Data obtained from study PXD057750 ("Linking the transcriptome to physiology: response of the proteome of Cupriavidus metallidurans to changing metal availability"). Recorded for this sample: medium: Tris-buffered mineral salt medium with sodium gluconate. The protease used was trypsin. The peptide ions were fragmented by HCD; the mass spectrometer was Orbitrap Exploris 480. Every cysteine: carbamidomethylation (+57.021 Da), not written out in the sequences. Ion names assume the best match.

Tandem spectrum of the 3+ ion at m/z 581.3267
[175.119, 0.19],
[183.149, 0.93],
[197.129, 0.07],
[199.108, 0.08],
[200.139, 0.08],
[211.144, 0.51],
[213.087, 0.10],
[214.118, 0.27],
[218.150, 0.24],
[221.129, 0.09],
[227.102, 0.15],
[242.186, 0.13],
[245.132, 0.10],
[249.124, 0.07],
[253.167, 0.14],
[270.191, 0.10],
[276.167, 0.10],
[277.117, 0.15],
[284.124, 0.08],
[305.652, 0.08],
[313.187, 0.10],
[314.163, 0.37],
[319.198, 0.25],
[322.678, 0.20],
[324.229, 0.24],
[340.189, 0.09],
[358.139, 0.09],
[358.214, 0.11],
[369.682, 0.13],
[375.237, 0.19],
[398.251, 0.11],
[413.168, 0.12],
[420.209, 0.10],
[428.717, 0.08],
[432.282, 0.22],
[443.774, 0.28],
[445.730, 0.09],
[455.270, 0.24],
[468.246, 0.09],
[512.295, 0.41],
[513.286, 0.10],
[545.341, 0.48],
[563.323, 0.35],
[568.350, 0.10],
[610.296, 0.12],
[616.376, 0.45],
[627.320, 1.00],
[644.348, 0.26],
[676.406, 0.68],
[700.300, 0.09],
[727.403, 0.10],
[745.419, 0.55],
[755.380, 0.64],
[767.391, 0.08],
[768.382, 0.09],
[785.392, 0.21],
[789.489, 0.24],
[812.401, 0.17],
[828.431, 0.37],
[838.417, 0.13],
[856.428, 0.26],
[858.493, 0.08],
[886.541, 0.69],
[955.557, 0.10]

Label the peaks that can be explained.
y2 +AK (218.150), y3 +T (319.198), y4 +L (432.282), y5 +M (563.323), y6 +I (676.406), y7 +I (789.489), y8 +P (886.541), y8 2+ (443.774), b2 +LR (270.191), b4 +GA (398.251), b5 +N (512.295), b6 +D (627.320), b6 2+ (314.163), b7 +Q (755.380), b8 +T (856.428), b8 2+ (428.717), y2-H2O (200.139), b2-NH3 (253.167), b6-NH3 (610.296), b6-NH3 2+ (305.652), b7-NH3 2+ (369.682), b8-H2O (838.417), a8 (828.431), int. PI-CO (183.149), int. TP (199.108), int. PI (211.144), int. IM (245.132), int. PII (324.229), int. IIM (358.214), int. PIIM (455.270), int. PIIML (568.350)

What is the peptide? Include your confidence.
LRGANDQTPIIMLTAK [99%]
Probable second peptide in the scan: LKMPEGEPIEAGIVTR (3+), giving y1 (175.119), b2 (242.186), y2 (276.167), y3 (375.237), y5 (545.341), y6 (616.376), y7 (745.419), y9 (955.557)